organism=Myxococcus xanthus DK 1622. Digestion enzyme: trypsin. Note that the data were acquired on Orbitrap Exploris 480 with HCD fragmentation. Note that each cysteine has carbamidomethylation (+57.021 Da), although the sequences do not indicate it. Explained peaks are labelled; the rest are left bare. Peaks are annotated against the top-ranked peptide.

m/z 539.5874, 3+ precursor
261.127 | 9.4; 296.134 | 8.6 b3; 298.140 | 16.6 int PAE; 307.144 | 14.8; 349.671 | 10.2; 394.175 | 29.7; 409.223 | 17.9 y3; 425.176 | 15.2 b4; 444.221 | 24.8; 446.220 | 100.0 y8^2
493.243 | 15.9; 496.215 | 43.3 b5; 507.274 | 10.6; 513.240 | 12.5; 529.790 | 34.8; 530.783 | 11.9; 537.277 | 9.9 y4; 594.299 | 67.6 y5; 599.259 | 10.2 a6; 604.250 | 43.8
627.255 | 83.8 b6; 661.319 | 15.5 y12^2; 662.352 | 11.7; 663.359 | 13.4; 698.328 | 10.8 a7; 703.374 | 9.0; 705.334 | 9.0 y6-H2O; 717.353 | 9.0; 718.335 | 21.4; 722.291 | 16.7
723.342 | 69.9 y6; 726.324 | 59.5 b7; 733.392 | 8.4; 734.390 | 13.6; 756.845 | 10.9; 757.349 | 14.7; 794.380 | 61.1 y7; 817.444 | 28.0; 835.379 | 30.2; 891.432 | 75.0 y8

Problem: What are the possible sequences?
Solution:
1) ASHEAMVPAEGQSFR 99%

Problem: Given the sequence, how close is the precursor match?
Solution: From the calculated m/z, 539.5877, an error of -0.6 ppm follows.

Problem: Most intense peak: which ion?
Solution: Identity of m/z 446.220: y8^2 - the last 8 residues (PAEGQSFR), charge 2+.